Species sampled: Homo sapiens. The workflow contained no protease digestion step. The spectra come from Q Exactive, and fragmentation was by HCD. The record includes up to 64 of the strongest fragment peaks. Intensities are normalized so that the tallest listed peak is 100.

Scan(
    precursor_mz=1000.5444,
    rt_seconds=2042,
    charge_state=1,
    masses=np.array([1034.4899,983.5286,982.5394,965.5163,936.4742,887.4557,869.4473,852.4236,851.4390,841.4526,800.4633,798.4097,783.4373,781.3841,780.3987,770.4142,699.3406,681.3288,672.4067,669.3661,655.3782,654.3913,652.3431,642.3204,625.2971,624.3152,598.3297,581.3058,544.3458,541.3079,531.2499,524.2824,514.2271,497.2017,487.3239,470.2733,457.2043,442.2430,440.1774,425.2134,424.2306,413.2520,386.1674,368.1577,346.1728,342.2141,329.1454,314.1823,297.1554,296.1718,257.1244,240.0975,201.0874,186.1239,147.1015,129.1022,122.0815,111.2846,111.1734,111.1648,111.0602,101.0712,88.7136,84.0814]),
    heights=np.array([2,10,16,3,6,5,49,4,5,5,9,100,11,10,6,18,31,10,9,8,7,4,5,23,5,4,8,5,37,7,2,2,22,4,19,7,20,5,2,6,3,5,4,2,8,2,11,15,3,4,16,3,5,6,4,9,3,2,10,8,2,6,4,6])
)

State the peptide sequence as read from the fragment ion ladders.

Precursor m/z 1000.5444 at 1+ works out to 999.537 Da neutral mass.

Take water plus a proton (19.018) as the start and read the y series from the C-terminus:
y? 487.3239: +468.3061 = a gap that this step does not resolve
y? 544.3458: +57.0219 = G
y? 672.4067: +128.0609 = Q
y? 800.4633: +128.0566 = Q
MH+ minus the last y ion: 200.08 = a gap that may be A + E, or C + P (this step gives no order)

b series, N-terminal end first, starting from the mass of a proton (1.007):
b2 201.0874: +200.0801 = a gap that may be A + E, or C + P (this step gives no order)
b3 329.1454: +128.0580 = Q
b4 457.2043: +128.0589 = Q
b5 514.2271: +57.0228 = G
b6 642.3204: +128.0933 = K
b7 699.3406: +57.0202 = G
b8 798.4097: +99.0691 = V
b9 869.4473: +71.0376 = A
Interval from the last b ion to the full peptide (MH+ less H2O): 113.09 = L/I

That gives <gap 200.0801>QQGKGVAL; these steps do not settle the rest. Mass does not tell L from I, so L stands for either.

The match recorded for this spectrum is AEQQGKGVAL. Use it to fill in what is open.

Gap 200.0801 -> AE (200.080)
Calculated mass 999.535 Da; observed 999.537 Da.

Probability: 99%
What each peak is: 798.4097 is b8, 869.4473 is b9, 544.3458 is y6, 699.3406 is b7, 642.3204 is b6, 514.2271 is b5, 457.2043 is b4, 487.3239 is y5, 770.4142 is a8, 982.5394 is precursor-H2O, 257.1244 is int(QQ), 314.1823 is int(QGK), 329.1454 is b3, 783.4373 is y8-NH3, 681.3288 is b7-H2O, 781.3841 is b8-NH3, 800.4633 is y8, 672.4067 is y7, 655.3782 is y7-NH3, 101.0712 is Q immonium, 780.3987 is b8-H2O, 84.0814 is K-NH3 immonium, 186.1239 is int(GK), 201.0874 is b2, 442.2430 is int(QQGK), 851.4390 is b9-H2O, 841.4526 is a9, 625.2971 is b6-NH3, 852.4236 is b9-NH3, 497.2017 is b5-NH3, 386.1674 is int(EQQ), 624.3152 is b6-H2O, 368.1577 is int(EQQ-H2O), 342.2141 is int(GKGV)